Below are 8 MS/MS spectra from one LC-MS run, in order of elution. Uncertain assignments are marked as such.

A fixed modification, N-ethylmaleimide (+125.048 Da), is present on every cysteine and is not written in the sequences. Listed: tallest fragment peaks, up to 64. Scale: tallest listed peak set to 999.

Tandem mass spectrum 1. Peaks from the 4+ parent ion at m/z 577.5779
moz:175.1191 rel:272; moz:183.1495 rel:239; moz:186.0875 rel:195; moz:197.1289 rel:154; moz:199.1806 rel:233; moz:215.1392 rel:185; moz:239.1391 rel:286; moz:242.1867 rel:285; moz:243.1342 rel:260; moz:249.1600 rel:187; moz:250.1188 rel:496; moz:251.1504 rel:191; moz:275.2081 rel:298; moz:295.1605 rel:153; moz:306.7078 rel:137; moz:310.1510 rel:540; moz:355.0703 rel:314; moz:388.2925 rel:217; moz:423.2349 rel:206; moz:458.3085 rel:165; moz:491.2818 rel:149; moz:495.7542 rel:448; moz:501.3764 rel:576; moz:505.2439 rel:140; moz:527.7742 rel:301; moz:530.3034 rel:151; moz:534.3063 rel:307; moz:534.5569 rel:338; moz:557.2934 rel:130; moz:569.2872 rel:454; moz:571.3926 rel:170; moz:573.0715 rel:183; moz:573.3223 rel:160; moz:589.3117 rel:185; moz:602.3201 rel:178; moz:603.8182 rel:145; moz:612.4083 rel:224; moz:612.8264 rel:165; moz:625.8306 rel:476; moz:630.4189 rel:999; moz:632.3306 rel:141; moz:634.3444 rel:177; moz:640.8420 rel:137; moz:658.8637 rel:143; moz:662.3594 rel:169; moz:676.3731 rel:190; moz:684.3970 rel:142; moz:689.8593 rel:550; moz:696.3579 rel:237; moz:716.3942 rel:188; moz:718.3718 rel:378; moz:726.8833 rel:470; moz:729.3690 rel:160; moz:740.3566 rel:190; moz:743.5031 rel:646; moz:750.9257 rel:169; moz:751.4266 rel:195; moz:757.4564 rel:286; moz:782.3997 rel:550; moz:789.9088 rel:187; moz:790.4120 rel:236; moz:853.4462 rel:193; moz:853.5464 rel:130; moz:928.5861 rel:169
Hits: {"TAHLTSEIHFLQGQIELLKK isolated at M+1": "secure, 99%"}
Modifications: none | Explained intensity: 57% | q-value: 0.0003 | Order not shown by the fragments: T1-A2, T5-E7
Peak identities: 186.09 int(QG), 197.13 int(LT-H2O), 215.14 int(LT), 242.19 int(LK), 243.13 int(EI), 251.15 int(HL), 275.21 y2, 306.71 y5-H2O²⁺, 310.15 b3, 388.29 y3, 423.23 b4, 495.75 b9²⁺, 501.38 y4, 534.31 y18⁴⁺, 534.56 y18⁴⁺ isotope, 569.29 b10²⁺, 573.07 parent-NH3⁴⁺, 573.32 parent-NH3⁴⁺ isotope, 612.41 y5-H2O, 625.83 b11²⁺, 630.42 y5, 689.86 b12²⁺, 718.37 b13²⁺, 740.36 b7, 743.50 y6, 782.40 b14²⁺, 853.45 b8, 853.55 y7-H2O, 928.59 y8

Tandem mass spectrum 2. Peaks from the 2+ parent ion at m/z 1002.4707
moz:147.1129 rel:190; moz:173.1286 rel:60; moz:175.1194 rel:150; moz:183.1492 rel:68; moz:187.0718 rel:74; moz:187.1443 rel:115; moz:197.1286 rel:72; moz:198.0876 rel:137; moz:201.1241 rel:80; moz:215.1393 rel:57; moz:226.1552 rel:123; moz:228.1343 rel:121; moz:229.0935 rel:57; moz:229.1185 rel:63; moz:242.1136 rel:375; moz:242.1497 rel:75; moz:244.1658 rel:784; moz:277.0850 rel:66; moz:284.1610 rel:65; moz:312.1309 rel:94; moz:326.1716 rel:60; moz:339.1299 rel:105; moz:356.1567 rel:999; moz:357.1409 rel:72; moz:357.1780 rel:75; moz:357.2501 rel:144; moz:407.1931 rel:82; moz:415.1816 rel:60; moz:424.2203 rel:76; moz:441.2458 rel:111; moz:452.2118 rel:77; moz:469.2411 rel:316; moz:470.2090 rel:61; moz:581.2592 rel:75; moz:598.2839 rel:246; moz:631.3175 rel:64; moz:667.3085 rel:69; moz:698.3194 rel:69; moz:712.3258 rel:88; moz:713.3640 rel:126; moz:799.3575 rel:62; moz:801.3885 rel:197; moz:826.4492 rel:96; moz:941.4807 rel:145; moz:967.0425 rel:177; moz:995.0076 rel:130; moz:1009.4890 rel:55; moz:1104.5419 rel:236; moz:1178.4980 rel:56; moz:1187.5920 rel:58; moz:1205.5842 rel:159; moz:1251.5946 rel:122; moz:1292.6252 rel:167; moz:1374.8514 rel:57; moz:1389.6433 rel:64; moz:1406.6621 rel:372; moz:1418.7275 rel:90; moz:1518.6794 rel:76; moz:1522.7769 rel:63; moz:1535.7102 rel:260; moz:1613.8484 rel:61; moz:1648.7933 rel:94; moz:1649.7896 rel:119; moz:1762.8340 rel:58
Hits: {"(+26.02)-TNNLENSTYDLCQIPK": "favoured, 70%", "none of these": "outside chance, 30%"}
Peak identities: 147.11 y1, 201.12 int(DL-CO), 226.16 y2-H2O, 228.13 int(NL), 229.09 int(NN), 229.12 int(DL), 242.11 b2, 242.15 int(QI), 244.17 y2, 339.13 b3-NH3, 356.16 b3, 357.18 int(NLE), 357.25 y3, 441.25 a4, 452.21 b4-NH3, 469.24 b4, 470.21 int(LCQ), 581.26 b5-NH3, 598.28 b5, 712.33 b6, 713.36 y5, 799.36 b7, 826.45 y6, 941.48 y7, 1104.54 y8, 1178.50 b10, 1205.58 y9, 1292.63 y10, 1389.64 y11-NH3, 1406.66 y11, 1518.68 y12-NH3, 1535.71 y12, 1648.79 y13, 1649.79 y13 isotope, 1762.83 y14

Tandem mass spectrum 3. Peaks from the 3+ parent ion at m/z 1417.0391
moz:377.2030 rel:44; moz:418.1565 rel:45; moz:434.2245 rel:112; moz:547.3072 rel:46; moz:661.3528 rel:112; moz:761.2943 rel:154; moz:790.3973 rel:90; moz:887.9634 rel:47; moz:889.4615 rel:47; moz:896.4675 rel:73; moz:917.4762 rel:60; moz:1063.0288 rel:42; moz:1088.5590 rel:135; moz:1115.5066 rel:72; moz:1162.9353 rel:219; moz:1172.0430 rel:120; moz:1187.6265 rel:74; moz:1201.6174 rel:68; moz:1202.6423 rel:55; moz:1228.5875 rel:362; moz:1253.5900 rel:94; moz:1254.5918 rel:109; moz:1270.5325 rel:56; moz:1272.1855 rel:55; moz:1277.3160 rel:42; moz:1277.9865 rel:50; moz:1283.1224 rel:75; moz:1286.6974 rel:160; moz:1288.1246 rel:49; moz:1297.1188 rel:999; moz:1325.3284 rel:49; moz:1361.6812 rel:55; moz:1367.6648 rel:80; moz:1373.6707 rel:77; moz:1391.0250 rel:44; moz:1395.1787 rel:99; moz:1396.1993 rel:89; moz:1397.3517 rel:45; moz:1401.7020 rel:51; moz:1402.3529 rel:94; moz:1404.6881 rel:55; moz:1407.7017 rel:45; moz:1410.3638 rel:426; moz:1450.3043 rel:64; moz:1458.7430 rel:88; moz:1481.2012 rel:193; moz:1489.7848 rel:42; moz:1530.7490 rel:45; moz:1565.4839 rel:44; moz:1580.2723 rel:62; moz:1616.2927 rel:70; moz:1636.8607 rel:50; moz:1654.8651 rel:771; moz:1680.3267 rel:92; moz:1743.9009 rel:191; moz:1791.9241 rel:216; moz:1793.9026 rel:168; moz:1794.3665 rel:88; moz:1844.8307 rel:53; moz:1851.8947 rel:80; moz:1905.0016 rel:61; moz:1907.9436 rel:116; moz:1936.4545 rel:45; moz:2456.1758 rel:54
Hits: {"SSNEVEDHRSEQQAFVKEELLHPVGDVVAQVENLGTEK isolated at M+2": "secure, 99%"}
Modifications: none | Explained intensity: 67% | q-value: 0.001 | Taxon: Drosophila melanogaster | Order not shown by the fragments: S1-E4, V5-D7, H8-E11, Q12-V16, K17-E19, P23-V24, G25-D26, A29-Q30, T36-K38
Peak identities: 377.20 y3, 418.16 b4, 434.22 y4, 547.31 y5, 661.35 y6, 761.29 b7, 790.40 y7, 889.46 y8, 896.47 y17²⁺, 1088.56 y10, 1115.51 b19²⁺, 1172.04 b20²⁺, 1187.63 y11, 1202.64 y22²⁺, 1228.59 b21²⁺, 1270.53 b11, 1286.70 y12, 1297.12 b22²⁺, 1395.18 b24²⁺, 1410.36 parent-H2O³⁺, 1458.74 y14, 1481.20 b26²⁺, 1530.75 b27²⁺, 1580.27 b28²⁺, 1636.86 y16-H2O, 1654.87 y16, 1743.90 y31²⁺, 1791.92 y17, 1905.00 y18, 2456.18 b21

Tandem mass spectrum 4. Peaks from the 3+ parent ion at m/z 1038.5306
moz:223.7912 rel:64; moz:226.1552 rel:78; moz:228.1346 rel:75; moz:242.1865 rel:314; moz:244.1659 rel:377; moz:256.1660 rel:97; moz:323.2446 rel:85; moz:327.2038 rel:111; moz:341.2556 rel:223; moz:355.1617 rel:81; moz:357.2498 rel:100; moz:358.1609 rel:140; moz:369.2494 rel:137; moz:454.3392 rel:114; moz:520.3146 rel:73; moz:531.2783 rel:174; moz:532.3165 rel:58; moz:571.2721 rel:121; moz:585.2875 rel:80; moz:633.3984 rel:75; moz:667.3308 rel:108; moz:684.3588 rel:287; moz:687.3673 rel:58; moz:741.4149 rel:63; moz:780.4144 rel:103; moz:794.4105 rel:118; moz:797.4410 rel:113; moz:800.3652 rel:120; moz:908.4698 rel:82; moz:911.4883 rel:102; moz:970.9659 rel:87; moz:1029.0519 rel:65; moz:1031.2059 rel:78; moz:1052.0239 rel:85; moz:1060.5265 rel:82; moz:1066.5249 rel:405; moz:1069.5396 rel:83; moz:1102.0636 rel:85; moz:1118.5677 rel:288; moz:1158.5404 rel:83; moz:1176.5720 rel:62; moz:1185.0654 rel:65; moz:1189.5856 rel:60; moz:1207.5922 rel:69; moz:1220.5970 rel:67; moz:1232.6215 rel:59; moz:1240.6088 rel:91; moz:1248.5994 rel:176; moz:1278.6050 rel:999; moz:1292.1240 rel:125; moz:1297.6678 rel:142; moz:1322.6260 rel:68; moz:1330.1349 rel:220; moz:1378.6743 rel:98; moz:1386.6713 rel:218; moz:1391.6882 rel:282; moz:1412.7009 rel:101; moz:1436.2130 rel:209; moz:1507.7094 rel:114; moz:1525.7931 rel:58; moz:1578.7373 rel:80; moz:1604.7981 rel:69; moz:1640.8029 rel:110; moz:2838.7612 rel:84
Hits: {"LKVIYGSAEGFHAVDLDSAEVYDIYLPK isolated at M+1": "secure, 99%"}
Modifications: none | Explained intensity: 39% | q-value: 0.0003 | Taxon: Drosophila melanogaster | Order not shown by the fragments: L1-K2, G6-S7, A8-A13, S18-E20, Y22-D23, P27-K28
Peak identities: 226.16 y2-H2O, 242.19 b2, 244.17 y2, 323.24 b3-H2O, 341.26 b3, 357.25 y3, 454.34 b4, 520.31 y4, 633.40 y5, 687.37 b13²⁺, 794.41 b15²⁺, 908.47 b17²⁺, 911.49 y7, 1052.02 b20²⁺, 1176.57 y21²⁺, 1240.61 b23²⁺, 1248.60 y23²⁺, 1297.67 y11, 1330.13 y24²⁺, 1378.67 b25²⁺, 1386.67 y25²⁺, 1412.70 y12, 1436.21 y26²⁺, 1525.79 y13, 1640.80 y14

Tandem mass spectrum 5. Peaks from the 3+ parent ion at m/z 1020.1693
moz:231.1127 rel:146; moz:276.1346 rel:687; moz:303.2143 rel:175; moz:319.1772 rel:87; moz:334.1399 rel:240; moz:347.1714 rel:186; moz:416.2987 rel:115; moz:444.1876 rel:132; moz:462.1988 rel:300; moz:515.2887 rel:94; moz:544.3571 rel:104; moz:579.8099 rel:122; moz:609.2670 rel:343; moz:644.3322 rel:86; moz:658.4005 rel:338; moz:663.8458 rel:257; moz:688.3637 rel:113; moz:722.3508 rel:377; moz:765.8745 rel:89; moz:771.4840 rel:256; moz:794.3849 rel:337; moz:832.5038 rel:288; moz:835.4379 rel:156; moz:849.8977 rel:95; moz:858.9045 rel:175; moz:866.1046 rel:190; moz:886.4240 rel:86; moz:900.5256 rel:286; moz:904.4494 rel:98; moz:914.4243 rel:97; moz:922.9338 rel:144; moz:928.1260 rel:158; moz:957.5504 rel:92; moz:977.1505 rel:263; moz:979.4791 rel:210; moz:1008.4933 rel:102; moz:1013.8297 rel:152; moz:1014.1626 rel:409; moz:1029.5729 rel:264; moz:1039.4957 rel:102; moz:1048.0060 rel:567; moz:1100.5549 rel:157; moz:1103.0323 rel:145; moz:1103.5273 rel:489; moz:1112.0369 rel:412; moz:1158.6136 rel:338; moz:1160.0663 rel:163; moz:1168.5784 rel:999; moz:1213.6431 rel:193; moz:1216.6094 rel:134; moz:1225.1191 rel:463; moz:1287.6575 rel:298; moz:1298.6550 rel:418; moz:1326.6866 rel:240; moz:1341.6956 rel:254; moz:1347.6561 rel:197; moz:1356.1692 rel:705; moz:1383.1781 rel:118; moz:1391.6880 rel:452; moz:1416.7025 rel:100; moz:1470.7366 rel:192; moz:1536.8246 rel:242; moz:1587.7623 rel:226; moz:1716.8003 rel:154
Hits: {"GAFADFIIQHLQEGNEEEEELNQIKR isolated at M+1": "secure, 99%"}
Modifications: none | Explained intensity: 88% | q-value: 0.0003 | Taxon: Drosophila melanogaster | Order not shown by the fragments: G1-A2, K25-R26
Peak identities: 276.13 b3, 303.21 y2, 319.18 a4, 334.14 int(FAD), 347.17 b4, 416.30 y3, 444.19 b5-H2O, 462.20 b5, 515.29 y8²⁺, 544.36 y4, 579.81 y9²⁺, 609.27 b6, 644.33 y10²⁺, 658.40 y5, 722.35 b7, 765.87 y12²⁺, 771.48 y6, 794.38 y13²⁺, 835.44 b8, 849.90 y14-H2O²⁺, 858.90 y14²⁺, 900.53 y7, 914.42 y15-NH3²⁺, 922.93 y15²⁺, 928.13 y23³⁺, 977.15 y24³⁺, 979.48 y16²⁺, 1013.83 parent-H2O³⁺, 1014.16 parent-NH3³⁺, 1029.57 y8, 1039.50 y17-NH3²⁺, 1048.01 y17²⁺, 1100.55 b10, 1103.03 y18-H2O²⁺, 1103.53 y18-NH3²⁺, 1112.04 y18²⁺, 1158.61 y9, 1160.07 y19-NH3²⁺, 1168.58 y19²⁺, 1213.64 b11, 1216.61 y20-NH3²⁺, 1225.12 y20²⁺, 1287.66 y10, 1298.66 y21²⁺, 1341.70 b12, 1347.66 y22-NH3²⁺, 1356.17 y22²⁺, 1383.18 y23-NH3²⁺, 1391.69 y23²⁺, 1416.70 y11, 1470.74 b13, 1587.76 y13, 1716.80 y14

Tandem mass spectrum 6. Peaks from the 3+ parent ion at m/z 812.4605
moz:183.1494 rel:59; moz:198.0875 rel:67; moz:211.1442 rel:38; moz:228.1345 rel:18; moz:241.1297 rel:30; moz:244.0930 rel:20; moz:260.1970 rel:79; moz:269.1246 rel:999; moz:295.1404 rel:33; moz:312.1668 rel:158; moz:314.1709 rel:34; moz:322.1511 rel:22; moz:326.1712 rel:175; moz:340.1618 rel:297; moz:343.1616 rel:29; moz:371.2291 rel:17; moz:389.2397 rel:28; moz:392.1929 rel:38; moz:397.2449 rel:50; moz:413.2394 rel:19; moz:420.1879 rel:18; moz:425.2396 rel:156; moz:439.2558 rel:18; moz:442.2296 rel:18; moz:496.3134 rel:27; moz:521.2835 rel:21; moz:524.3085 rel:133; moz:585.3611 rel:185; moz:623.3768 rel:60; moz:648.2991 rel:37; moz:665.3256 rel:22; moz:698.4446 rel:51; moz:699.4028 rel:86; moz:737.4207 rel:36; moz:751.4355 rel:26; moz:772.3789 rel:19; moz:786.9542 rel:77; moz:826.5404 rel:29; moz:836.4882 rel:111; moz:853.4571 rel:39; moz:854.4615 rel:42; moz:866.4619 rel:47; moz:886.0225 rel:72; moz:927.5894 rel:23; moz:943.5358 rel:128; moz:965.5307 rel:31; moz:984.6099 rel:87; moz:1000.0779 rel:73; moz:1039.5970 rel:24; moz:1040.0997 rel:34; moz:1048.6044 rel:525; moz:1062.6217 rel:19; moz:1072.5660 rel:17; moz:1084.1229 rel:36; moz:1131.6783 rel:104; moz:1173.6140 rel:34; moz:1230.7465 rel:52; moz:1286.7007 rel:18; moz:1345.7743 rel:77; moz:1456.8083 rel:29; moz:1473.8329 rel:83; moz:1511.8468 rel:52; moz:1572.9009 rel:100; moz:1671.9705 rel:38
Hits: {"(+26.02)-AGNAPLDVVVQDVFGTKLPVELK": "favoured, 75%", "none of these": "outside chance, 25%"}
Peak identities: 183.15 int(PL-CO), 211.14 int(PL), 228.13 int(VQ), 241.13 a3, 244.09 int(QD), 260.20 y2, 269.12 b3, 312.17 a4, 314.17 int(DVV), 322.15 b4-H2O, 326.17 int(PLD), 340.16 b4, 343.16 int(VQD), 371.23 y3-H2O, 389.24 y3, 413.24 int(DVVV), 420.19 b5-NH3, 425.24 int(PLDV), 439.26 int(LPVE), 442.23 int(VVQD), 524.31 int(PLDVV), 585.36 y5, 623.38 int(PLDVVV), 648.30 b7-NH3, 665.33 b7, 698.44 y6, 737.42 y13²⁺, 786.95 y14²⁺, 826.54 y7, 836.49 y15²⁺, 886.02 y16²⁺, 927.59 y8, 943.54 y17²⁺, 965.53 b19-H2O²⁺, 984.61 y9, 1000.08 y18²⁺, 1039.60 y19-H2O²⁺, 1040.10 y19-NH3²⁺, 1048.60 y19²⁺, 1084.12 y20²⁺, 1131.68 y10, 1230.75 y11, 1345.77 y12, 1456.81 y13-NH3, 1473.83 y13, 1572.90 y14, 1671.97 y15

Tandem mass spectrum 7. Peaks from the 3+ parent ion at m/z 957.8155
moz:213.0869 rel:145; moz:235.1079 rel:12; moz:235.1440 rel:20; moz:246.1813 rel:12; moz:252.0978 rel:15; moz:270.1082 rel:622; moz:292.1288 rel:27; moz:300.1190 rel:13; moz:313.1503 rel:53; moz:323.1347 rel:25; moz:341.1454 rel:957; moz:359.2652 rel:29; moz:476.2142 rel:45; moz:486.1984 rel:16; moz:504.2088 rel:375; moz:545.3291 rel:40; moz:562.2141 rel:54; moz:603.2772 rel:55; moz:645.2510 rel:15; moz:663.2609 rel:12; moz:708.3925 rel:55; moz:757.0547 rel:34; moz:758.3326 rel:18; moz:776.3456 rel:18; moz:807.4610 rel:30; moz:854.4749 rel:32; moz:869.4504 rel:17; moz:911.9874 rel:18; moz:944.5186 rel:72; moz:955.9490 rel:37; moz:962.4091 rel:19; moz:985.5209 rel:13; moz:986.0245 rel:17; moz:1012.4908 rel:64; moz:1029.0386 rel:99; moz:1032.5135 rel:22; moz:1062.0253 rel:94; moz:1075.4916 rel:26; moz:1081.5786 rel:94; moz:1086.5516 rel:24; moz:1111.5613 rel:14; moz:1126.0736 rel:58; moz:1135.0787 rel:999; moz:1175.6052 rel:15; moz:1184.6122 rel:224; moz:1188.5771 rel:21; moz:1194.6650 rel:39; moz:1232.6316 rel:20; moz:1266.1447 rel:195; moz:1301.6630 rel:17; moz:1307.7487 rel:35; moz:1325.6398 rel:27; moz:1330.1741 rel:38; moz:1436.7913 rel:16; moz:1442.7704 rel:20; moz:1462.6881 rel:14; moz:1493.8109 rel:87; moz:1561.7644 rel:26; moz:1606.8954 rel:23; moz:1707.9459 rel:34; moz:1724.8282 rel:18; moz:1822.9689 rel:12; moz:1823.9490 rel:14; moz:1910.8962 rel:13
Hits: {"(+26.02)-DAGAYVPDSFDTLGELIHHVYGELVK": "probable, 90%"}
Modifications: an acetaldehyde adduct on the N-terminus | Explained intensity: 89% | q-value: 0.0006 | Taxon: Drosophila melanogaster | Order not shown by the fragments: D1-A2, G22-E23, V25-K26
Peak identities: 213.09 b2, 235.11 int(AY), 246.18 y2, 252.10 b3-H2O, 270.11 b3, 292.13 int(GAY), 300.12 int(PDS), 313.15 a4, 323.13 b4-H2O, 341.15 b4, 359.27 y3, 476.21 a5, 486.20 b5-H2O, 504.21 b5, 545.33 y5, 562.21 int(PDSFD), 603.28 b6, 663.26 int(PDSFDT), 708.39 y6, 807.46 y7, 854.47 y15²⁺, 911.99 y16²⁺, 944.52 y8, 985.52 y17²⁺, 986.02 y17²⁺ isotope, 1029.04 y18²⁺, 1081.58 y9, 1086.55 y19²⁺, 1126.07 y20-H2O²⁺, 1135.08 y20²⁺, 1175.61 y21-H2O²⁺, 1184.61 y21²⁺, 1194.67 y10, 1266.14 y22²⁺, 1301.66 y23²⁺, 1307.75 y11, 1330.17 y24²⁺, 1436.79 y12, 1493.81 y13, 1606.90 y14, 1707.95 y15, 1822.97 y16

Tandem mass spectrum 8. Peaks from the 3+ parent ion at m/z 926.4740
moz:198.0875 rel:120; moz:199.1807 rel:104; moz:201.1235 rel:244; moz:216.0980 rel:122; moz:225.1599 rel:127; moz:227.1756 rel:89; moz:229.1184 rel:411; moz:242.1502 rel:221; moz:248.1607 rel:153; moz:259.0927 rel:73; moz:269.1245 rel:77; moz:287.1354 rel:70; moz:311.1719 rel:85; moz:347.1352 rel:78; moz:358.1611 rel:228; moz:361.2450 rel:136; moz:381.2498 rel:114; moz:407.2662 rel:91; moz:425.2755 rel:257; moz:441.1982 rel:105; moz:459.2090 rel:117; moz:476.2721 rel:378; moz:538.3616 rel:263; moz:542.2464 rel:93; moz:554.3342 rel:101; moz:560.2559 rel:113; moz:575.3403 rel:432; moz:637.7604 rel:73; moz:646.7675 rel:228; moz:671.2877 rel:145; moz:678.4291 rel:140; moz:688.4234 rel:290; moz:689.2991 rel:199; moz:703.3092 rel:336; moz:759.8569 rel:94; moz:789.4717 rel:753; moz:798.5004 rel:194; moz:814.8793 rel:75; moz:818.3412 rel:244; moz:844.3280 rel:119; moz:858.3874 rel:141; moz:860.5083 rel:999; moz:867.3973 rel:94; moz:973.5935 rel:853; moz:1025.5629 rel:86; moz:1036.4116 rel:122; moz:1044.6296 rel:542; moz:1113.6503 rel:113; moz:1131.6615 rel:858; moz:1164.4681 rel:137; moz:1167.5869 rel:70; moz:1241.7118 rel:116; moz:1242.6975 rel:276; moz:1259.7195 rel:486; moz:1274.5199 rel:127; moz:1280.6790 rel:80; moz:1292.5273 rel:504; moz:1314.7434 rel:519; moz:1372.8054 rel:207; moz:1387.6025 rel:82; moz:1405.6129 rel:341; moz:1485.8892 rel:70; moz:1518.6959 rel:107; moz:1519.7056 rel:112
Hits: {"VEETTEEW(+31.99)QQLLQSALATIVDLTK": "probable, 90%"}
Modifications: dioxidation on W8 | Explained intensity: 77% | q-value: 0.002 | Taxon: Drosophila melanogaster | Order not shown by the fragments: V1-E2, T23-K24
Peak identities: 198.09 int(QS-H2O), 199.18 int(LL-CO), 201.12 a2, 216.10 int(QS), 227.18 int(LL), 229.12 b2, 242.15 int(QL), 248.16 y2, 259.09 int(EE), 269.12 int(QSA-H2O), 287.14 int(QSA), 347.14 int(W(+31.99)Q), 358.16 b3, 361.25 y3, 441.20 b4-H2O, 459.21 b4, 476.27 y4, 542.25 b5-H2O, 560.26 b5, 575.34 y5, 671.29 b6-H2O, 688.42 y6, 689.30 b6, 789.47 y7, 818.34 b7, 860.51 y8, 973.59 y9, 1036.41 b8, 1044.63 y10, 1113.65 y11-H2O, 1131.66 y11, 1164.47 b9, 1241.71 y12-H2O, 1242.70 y12-NH3, 1259.72 y12, 1274.52 b10-H2O, 1292.53 b10, 1372.81 y13, 1387.60 b11-H2O, 1405.61 b11, 1485.89 y14, 1518.70 b12, 1519.71 b12 isotope

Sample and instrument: In terms of species, the sample is from Drosophila melanogaster. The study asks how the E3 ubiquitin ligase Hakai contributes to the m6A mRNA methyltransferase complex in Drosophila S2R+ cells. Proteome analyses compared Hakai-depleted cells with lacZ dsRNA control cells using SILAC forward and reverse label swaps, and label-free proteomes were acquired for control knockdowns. The sample: strain: S2R+; material: cells; genotype: control knockdown (lacZ dsRNA). Digestion was done with trypsin. Fragment spectra were generated by HCD and measured on Q Exactive Plus.